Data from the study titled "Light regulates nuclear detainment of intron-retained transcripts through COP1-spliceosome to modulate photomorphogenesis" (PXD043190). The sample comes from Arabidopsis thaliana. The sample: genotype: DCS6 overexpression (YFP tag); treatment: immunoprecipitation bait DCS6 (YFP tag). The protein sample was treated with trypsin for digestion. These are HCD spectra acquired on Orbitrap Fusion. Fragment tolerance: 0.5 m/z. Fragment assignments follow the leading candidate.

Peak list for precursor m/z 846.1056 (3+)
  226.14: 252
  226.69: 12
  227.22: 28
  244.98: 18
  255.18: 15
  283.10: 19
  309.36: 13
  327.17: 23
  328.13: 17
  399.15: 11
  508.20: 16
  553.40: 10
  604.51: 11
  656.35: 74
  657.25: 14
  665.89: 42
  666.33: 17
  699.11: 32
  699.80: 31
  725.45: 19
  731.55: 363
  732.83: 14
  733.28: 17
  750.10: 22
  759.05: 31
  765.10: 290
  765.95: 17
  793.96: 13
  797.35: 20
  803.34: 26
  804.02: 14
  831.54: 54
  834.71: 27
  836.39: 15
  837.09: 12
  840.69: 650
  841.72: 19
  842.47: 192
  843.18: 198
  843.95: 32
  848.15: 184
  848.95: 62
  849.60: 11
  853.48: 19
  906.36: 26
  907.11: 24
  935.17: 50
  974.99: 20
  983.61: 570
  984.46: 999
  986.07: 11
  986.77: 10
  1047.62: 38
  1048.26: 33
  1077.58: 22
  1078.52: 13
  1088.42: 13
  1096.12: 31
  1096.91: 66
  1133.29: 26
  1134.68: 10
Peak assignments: {"1077.58": "y13", "665.89": "y15(2+)", "842.47": "y19(2+)", "906.36": "y20(2+)", "935.17": "y21(2+)", "983.61": "y22(2+)", "1047.62": "y23(2+)", "1096.12": "y24(2+)", "731.55": "y24(3+)", "803.34": "y26(3+)", "843.18": "b17(2+)", "1133.29": "b25(2+)", "765.10": "y25(3+) or y17(2+)", "1078.52": "y13+i"}
Peptide call: EDTPKPGQPGQAPRPAGPGAAAAAAPR
Confidence: 99%
Modified residues: none
Explained intensity: 38%
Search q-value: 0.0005